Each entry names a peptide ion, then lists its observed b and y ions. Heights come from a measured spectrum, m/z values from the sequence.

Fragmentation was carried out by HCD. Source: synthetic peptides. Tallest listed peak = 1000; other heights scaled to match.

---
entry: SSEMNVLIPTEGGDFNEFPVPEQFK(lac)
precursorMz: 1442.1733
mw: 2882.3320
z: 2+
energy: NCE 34
x: [304.11, 648.27, 720.36, 761.35, 874.43, 916.48]
rel_int: [355, 698, 1000, 483, 208, 424]
annotation: ["b3", "b6", "y5", "b7", "b8", "y7"]

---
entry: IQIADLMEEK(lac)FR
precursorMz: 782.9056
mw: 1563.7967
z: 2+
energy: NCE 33
x: [175.12, 242.15, 322.19, 355.23, 426.27, 456.22, 522.30, 541.30, 651.35, 654.38, 780.39, 911.43, 1024.51, 1139.54, 1210.58, 1323.66, 1451.72]
rel_int: [165, 1000, 57, 155, 22, 9, 144, 50, 175, 13, 280, 457, 458, 525, 927, 997, 30]
annotation: ["y1", "b2", "y2", "b3", "b4", "y6++", "y3", "b5", "y4", "b6", "y5", "y6", "y7", "y8", "y9", "y10", "y11"]

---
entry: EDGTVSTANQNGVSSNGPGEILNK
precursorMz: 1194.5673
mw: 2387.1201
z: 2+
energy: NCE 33
x: [147.11, 261.16, 374.24, 403.15, 487.32, 770.44, 827.46, 1028.54, 1115.57, 1271.66]
rel_int: [258, 816, 687, 480, 412, 646, 1000, 468, 964, 707]
annotation: ["y1", "y2", "y3", "b4", "y4", "y7", "y8", "y10", "y11", "y13"]

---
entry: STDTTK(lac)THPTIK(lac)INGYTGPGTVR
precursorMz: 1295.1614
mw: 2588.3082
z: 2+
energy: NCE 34
x: [175.12, 506.21, 529.31, 586.33, 687.38, 706.33, 807.37, 850.44, 891.98, 907.46, 944.43, 1021.51, 1134.59, 1143.61, 1255.62, 1334.71, 1447.79, 1548.84, 1645.89, 1782.95, 1884.00]
rel_int: [97, 62, 51, 155, 101, 62, 62, 44, 78, 92, 214, 154, 187, 75, 89, 271, 75, 111, 1000, 123, 55]
annotation: ["y1", "b5", "y5", "y6", "y7", "b6", "b7", "y8", "y16++", "y9", "b8", "y10", "y11", "y20++", "b11", "y12", "y13", "y14", "y15", "y16", "y17"]

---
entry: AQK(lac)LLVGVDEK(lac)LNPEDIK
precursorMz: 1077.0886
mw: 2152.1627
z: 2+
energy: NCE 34
x: [147.11, 200.10, 260.20, 375.22, 400.22, 504.27, 513.30, 601.32, 626.39, 686.35, 715.36, 725.46, 828.45, 1028.56, 1157.60, 1272.63, 1371.70, 1428.72, 1527.79, 1640.87, 1753.96]
rel_int: [129, 132, 147, 81, 1000, 50, 294, 706, 160, 384, 357, 64, 173, 56, 96, 145, 67, 459, 214, 92, 44]
annotation: ["y1", "b2", "y2", "y3", "b3", "y4", "b4", "y5", "b5", "y11++", "y6", "b6", "y7", "y8", "y9", "y10", "y11", "y12", "y13", "y14", "y15"]

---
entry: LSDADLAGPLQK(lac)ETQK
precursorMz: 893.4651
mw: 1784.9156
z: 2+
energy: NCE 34
x: [147.11, 201.12, 316.15, 376.22, 387.19, 502.21, 505.26, 615.30, 686.34, 705.38, 833.44, 946.52, 1043.57, 1100.59, 1171.63, 1284.72, 1399.74, 1470.78]
rel_int: [98, 194, 160, 101, 105, 273, 153, 60, 35, 222, 143, 48, 381, 1000, 670, 159, 101, 40]
annotation: ["y1", "b2", "b3", "y3", "b4", "b5", "y4", "b6", "b7", "y5", "y6", "y7", "y8", "y9", "y10", "y11", "y12", "y13"]

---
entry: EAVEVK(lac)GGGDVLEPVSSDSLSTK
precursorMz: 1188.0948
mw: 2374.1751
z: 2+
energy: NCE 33
x: [147.11, 201.09, 248.16, 300.16, 335.19, 429.20, 448.28, 528.27, 535.31, 728.38, 737.37, 824.40, 824.41, 923.47, 1020.52, 1149.56, 1262.65, 1361.72, 1533.76, 1590.79, 1647.81, 1847.92]
rel_int: [40, 172, 68, 185, 133, 284, 39, 101, 148, 81, 130, 342, 342, 52, 1000, 170, 171, 70, 69, 95, 315, 97]
annotation: ["y1", "b2", "y2", "b3", "y3", "b4", "y4", "b5", "y5", "b6", "y7", "y8", "y17++", "y9", "y10", "y11", "y12", "y13", "y15", "y16", "y17", "y18"]

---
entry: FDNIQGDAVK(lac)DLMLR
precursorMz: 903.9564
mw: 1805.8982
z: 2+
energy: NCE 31
x: [175.12, 263.10, 288.20, 377.15, 419.24, 490.23, 509.29, 532.33, 638.30, 647.35, 659.35, 675.31, 760.36, 790.34, 847.47, 946.54, 1017.58, 1132.60, 1189.62, 1317.68, 1430.77]
rel_int: [410, 251, 156, 753, 163, 125, 11, 320, 20, 235, 22, 35, 6, 7, 361, 285, 132, 177, 1000, 777, 26]
annotation: ["y1", "b2", "y2", "b3", "y3", "b4", "y8++", "y4", "b11++", "y5", "y11++", "b6", "b13++", "b7", "y6", "y7", "y8", "y9", "y10", "y11", "y12"]